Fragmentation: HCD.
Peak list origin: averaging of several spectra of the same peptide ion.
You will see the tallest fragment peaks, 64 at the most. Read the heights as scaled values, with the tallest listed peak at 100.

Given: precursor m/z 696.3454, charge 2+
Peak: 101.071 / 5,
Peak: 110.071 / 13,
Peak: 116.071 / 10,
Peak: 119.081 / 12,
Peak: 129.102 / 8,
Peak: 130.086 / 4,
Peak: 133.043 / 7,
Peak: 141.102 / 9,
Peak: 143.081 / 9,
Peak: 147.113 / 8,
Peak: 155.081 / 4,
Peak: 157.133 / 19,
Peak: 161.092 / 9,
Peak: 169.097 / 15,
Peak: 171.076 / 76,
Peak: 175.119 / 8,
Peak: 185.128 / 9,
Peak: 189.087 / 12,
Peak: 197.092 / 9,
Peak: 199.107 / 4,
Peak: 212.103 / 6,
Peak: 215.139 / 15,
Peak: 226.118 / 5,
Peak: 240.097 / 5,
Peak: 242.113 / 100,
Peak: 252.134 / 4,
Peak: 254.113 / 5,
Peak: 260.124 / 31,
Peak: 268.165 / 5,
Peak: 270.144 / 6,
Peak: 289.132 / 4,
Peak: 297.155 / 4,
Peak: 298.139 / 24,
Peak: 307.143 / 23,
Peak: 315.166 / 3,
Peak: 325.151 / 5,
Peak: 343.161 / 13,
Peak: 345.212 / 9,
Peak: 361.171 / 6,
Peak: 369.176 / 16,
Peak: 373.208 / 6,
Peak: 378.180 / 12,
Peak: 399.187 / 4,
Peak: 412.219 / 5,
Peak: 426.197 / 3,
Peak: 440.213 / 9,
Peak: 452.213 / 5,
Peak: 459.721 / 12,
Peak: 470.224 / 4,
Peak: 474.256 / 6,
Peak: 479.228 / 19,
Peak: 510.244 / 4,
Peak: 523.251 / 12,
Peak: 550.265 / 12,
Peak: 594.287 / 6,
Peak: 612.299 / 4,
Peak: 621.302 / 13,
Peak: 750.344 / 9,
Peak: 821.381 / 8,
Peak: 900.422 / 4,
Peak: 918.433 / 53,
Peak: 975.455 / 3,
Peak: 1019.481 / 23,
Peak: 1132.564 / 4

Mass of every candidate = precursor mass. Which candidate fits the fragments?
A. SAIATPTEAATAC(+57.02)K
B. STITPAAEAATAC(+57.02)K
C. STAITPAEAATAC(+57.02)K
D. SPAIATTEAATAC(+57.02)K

Choose C, STAITPAEAATAC(+57.02)K.

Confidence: confident
Explained peaks: 147.11: y1 | 307.14: y2 | 378.18: y3 | 479.23: y4 | 550.27: y5 | 621.30: y6 | 750.34: y7 | 821.38: y8 | 918.43: y9 | 459.72: y9^2 | 1019.48: y10 | 510.24: y10^2 | 1132.56: y11 | 189.09: b2 | 260.12: b3 | 373.21: b4 | 474.26: b5 | 129.10: y1-H2O | 130.09: y1-NH3 | 289.13: y2-H2O | 900.42: y9-H2O | 171.08: b2-H2O | 242.11: b3-H2O | 161.09: a2 | 345.21: a4 | 141.10: internal PA-CO | 143.08: internal AA | 157.13: internal AI-CO | 169.10: internal PA | 185.13: internal AI | 199.11: internal TP | 215.14: internal IT | 252.13: internal TPA-H2O | 270.14: internal TPA | 298.14: internal PAE | 315.17: internal AATA | 343.16: internal AEAA | 369.18: internal PAEA | 399.19: internal TPAE | 440.21: internal PAEAA | 133.04: immonium C(cam)